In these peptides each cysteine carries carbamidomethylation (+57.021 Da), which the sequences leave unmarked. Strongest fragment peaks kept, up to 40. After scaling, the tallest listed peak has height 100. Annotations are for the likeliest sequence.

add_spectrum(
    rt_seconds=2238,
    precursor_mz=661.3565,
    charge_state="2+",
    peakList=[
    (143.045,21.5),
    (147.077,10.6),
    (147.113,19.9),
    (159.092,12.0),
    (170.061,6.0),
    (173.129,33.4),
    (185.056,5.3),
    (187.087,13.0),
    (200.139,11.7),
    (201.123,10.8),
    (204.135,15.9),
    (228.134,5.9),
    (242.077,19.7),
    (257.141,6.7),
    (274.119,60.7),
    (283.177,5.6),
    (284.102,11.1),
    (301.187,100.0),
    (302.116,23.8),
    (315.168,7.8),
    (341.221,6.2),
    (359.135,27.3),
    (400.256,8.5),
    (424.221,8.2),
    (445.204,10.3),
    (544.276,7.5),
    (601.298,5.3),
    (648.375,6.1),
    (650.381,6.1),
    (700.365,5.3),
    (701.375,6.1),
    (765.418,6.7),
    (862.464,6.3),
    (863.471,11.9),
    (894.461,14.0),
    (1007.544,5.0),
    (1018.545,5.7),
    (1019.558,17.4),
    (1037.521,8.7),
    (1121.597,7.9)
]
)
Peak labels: 147.113 (y1); 173.129 (a2); 201.123 (b2); 315.168 (b3); 341.221 (int. LNI); 424.221 (y3); 765.418 (y6); 894.461 (y7); 1007.544 (y8); 1121.597 (y9)
Peptide: SLNIEDLINYK (99%)
Elemental formula: C59H96N14O20
Calculated mass: 1320.6925 Da
Error: +4.5 ppm
Intensity explained: 21%
Bonds covered: 6 of 10
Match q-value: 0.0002
Precursor neutral mass: 1320.698 Da
Residues whose order the peaks leave open: S1-L2, D6-I8, N9-Y10
Another precursor seems to contribute: DWGVDVFTVPGK, charge 2, m/z 660.34; its peaks: 204.135 (y2); 301.187 (y3); 302.116 (b2); 359.135 (b3); 400.256 (y4); 648.375 (y6)

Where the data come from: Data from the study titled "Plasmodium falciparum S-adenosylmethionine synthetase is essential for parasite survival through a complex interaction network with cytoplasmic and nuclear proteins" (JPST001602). Conditions of this sample: organism: Plasmodium falciparum; strain: NF54; extract: streptavidin pull-down of biotinylated proteins; method: nanoLC-MS/MS Orbitrap Exploris 480 DDA positive mode. Proteolysis was carried out with trypsin. The method of fragmentation was HCD.